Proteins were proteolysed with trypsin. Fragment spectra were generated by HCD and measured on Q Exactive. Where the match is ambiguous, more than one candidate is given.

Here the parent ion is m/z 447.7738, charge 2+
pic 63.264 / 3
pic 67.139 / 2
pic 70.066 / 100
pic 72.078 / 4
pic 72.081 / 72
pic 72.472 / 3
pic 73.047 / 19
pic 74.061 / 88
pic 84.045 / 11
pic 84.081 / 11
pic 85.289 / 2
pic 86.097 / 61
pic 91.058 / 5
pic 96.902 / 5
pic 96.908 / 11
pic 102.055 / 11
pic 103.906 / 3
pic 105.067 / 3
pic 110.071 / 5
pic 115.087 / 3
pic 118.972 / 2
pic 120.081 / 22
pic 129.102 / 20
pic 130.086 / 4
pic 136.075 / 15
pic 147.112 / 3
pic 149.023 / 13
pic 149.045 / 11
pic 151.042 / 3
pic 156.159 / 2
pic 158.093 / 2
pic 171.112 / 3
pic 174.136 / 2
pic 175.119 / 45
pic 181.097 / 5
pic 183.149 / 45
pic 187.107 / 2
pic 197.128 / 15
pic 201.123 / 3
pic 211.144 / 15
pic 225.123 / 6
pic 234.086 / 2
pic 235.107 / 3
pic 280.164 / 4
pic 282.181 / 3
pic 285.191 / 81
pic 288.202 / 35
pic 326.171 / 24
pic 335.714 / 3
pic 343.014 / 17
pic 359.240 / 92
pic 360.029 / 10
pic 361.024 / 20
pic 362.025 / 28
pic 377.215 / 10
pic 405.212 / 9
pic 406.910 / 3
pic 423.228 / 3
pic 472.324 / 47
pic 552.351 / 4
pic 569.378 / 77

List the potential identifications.
* (pyro)-QLTPLALR | 0.99

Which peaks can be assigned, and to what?
- 175.119: y1 +R
- 288.202: y2 +L
- 359.240: y3 +A
- 472.324: y4 +L
- 569.378: y5 +P
- 285.191: y5^2
- 335.714: y6^2 +T
- 225.123: b2 +(pyro)-QL
- 326.171: b3 +T
- 423.228: b4 +P
- 158.093: y1-NH3
- 552.351: y5-NH3
- 405.212: b4-H2O
- 84.045: a1
- 197.128: a2
- 183.149: int(PL-CO)
- 211.144: int(PL)
- 282.181: int(PLA)
- 70.066: imm P
- 74.061: imm T
- 86.097: imm L/I

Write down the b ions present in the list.
b2, b3 and b4.

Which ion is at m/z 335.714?
The ion y6^2 gives the peak at m/z 335.714; it corresponds to the last 6 residues (TPLALR), charge 2+.

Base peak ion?
Ion imm P is the peak at m/z 70.066: the immonium ion of proline.